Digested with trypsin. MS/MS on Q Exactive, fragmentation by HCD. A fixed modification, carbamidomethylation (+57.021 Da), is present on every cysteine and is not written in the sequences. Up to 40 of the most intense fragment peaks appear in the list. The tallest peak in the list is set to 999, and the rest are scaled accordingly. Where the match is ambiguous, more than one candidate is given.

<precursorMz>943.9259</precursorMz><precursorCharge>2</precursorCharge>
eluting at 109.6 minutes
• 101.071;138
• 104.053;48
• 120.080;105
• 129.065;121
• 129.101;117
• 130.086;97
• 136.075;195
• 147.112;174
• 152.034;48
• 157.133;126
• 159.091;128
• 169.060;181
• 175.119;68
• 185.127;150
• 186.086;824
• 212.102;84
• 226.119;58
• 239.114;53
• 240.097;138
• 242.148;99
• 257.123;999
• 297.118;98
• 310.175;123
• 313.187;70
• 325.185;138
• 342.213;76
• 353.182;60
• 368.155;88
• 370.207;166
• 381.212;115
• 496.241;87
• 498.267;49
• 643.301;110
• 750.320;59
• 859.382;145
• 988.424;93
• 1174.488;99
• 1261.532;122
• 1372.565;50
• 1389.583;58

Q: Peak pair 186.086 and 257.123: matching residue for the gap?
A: Observed 71.037, residue mass 71.037, matched to alanine (A).

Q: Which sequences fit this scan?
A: GQALQQSWESEFDAYK
P(correct): 0.99
Other candidates: none found

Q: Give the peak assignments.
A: 147.112 y1, 310.175 y2, 381.212 y3, 496.241 y4, 643.301 y5, 859.382 y7, 988.424 y8, 1174.488 y9, 1261.532 y10, 1389.583 y11, 186.086 b2, 257.123 b3, 370.207 b4, 498.267 b5, 129.101 y1-18, 130.086 y1-17, 1372.565 y11-17, 750.320 y12-18^2+, 169.060 b2-17, 239.114 b3-18, 240.097 b3-17, 353.182 b4-17, 342.213 a4, 157.133 AL-28 internal, 185.127 AL internal, 242.148 LQ internal, 313.187 QAL internal, 101.071 immonium Q, 120.080 immonium F, 136.075 immonium Y, 159.091 immonium W

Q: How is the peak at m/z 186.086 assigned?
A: m/z 186.086: b2, the first 2 residues (GQ), charge 1+.

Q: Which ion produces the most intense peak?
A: m/z 257.123 is due to b3, that is, the first 3 residues (GQA), charge 1+.

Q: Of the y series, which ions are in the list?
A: y1, y2, y3, y4, y5, y7, y8, y9, y10 and y11.

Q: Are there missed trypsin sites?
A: The peptide contains none.